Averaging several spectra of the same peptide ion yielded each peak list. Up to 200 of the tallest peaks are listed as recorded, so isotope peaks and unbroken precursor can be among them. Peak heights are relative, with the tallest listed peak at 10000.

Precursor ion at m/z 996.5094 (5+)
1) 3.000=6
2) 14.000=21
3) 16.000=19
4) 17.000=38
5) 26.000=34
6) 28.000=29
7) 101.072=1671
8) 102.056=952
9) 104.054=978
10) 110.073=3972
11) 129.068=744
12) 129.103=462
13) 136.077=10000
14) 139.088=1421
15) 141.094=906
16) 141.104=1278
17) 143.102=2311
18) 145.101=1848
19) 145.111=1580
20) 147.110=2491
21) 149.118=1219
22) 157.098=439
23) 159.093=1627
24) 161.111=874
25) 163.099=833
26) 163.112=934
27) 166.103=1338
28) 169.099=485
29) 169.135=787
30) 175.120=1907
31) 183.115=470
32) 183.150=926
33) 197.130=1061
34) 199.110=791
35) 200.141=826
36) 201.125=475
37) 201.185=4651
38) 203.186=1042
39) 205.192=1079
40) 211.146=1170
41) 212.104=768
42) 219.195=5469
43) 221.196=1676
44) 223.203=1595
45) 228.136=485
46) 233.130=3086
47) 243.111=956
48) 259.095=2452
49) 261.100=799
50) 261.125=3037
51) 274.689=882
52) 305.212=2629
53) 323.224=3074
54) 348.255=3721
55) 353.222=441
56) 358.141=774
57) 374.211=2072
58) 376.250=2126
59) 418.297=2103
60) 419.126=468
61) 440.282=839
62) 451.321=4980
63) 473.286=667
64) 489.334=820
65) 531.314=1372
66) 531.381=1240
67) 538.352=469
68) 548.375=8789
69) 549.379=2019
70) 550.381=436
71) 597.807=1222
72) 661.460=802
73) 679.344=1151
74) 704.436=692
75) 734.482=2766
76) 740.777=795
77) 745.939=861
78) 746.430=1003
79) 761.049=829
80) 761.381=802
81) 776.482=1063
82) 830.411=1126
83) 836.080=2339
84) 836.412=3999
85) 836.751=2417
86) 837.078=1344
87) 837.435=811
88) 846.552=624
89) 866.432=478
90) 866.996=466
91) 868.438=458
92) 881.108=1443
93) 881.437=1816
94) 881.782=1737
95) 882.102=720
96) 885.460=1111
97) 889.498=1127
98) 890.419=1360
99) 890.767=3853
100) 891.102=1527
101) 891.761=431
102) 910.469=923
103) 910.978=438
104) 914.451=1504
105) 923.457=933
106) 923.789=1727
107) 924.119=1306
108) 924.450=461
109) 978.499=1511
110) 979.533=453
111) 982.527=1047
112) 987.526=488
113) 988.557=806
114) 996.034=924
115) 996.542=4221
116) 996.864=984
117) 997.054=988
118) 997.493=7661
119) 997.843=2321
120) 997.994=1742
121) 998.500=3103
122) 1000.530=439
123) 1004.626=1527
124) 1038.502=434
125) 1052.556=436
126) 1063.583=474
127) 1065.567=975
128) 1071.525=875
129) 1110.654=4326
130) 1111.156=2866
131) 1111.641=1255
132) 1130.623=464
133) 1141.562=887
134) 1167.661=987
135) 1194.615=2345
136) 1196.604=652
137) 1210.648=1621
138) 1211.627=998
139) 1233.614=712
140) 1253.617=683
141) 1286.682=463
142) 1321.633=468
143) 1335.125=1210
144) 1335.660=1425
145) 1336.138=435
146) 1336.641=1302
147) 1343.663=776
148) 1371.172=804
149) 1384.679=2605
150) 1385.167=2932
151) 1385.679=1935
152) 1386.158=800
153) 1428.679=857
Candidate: [iTRAQ8plex]-ALSQFMLDLHTEQHGYSENYVPYLVNQDTLYGTGQLPK[iTRAQ8plex]
Confidence: 90%
Alternative assignments: none in contention
Elemental formula: C211[13C]14H341N55[15N]2O68S
Intensity explained: 41%
Order taken from the database: F5-M6, L7-D8, L9-H14, G15-E18, P22-T29, G32-T33, G34-Q35
Fragment matches: 451.321 (y1), 548.375 (y2), 274.689 (y2++), 661.460 (y3), 846.552 (y5), 1004.626 (y7), 1167.661 (y8), 881.437 (y35^5), 376.250 (b1), 489.334 (b2), 704.436 (b4), 982.527 (b6), 1210.648 (b8), 978.499 (b14++), 1196.604 (b18++), 1253.617 (b19++), 836.080 (b19+++), 1335.125 (b20++), 890.419 (b20+++), 1384.679 (b21++), 923.457 (b21+++), 1233.614 (b29+++), 910.469 (y14-H2O++), 837.435 (b12-NH3++), 348.255 (a1), 358.141 (internal NQD), 374.211 (internal PYL), 473.286 (internal VPYL), 101.072 (imm. Q), 102.056 (imm. E), 104.054 (imm. M), 110.073 (imm. H), 136.077 (imm. Y), 305.212 (intact tag), 549.379 (y2 iso1), 550.381 (y2 iso2), 836.412 (b19+++ iso1), 836.751 (b19+++ iso2), 837.078 (b19+++ iso3), 890.767 (b20+++ iso1), 891.102 (b20+++ iso2), 910.978 (y14-H2O++ iso1), 923.789 (b21+++ iso1), 924.119 (b21+++ iso2), 924.450 (b21+++ iso3), 1385.167 (b21++ iso1), 1385.679 (b21++ iso2), 1386.158 (b21++ iso3)

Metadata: The sample was prepared from Escherichia coli. Precursors were fragmented using HCD.